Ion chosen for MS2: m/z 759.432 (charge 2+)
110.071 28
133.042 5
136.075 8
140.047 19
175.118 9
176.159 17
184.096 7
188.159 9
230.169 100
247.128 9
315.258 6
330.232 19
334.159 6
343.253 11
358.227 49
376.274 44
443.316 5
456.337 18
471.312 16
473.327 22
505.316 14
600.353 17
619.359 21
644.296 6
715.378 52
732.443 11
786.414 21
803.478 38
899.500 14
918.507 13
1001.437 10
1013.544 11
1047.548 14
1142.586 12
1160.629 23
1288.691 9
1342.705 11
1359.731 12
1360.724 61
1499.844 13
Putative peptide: [+229.1629]-QLEDALNEK[+229.1629] (almost certain)
Mods: a TMT 6/10/11-plex tag on the N-terminus and a TMT 6/10/11-plex tag on K9 | Elemental formula: C60[13C]8H114N14[15N]2O22 | Monoisotopic mass: 1516.8503 Da | Share of listed intensity explained: 63% | Protein match: Glycine--tRNA ligase (NEMVEDRAFT_v1g162025, A7RRU7) | Residues: 475-483 | Organism: Nematostella vectensis | Measured neutral mass: 1516.849 Da
Assigned peaks: [(376.274, "y1 +K[+229.1629]"), (505.316, "y2 +E"), (619.359, "y3 +N"), (732.443, "y4 +L"), (803.478, "y5 +A"), (918.507, "y6 +D"), (1047.548, "y7 +E"), (1160.629, "y8 +L"), (358.227, "b1 +[+229.1629]-Q"), (471.312, "b2 +L"), (600.353, "b3 +E"), (715.378, "b4 +D"), (786.414, "b5 +A"), (899.500, "b6 +L"), (1013.544, "b7 +N"), (1142.586, "b8 +E"), (330.232, "a1"), (443.316, "a2"), (230.169, "whole tag")]

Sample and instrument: Origin (species): Nematostella vectensis. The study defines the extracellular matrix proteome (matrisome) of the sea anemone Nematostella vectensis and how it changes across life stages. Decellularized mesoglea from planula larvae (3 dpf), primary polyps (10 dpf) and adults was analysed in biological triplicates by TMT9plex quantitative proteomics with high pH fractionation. Recorded for this sample: material: decellularized mesoglea (extracellular matrix). Protein cleavage by trypsin. Analysis was carried out on Q Exactive.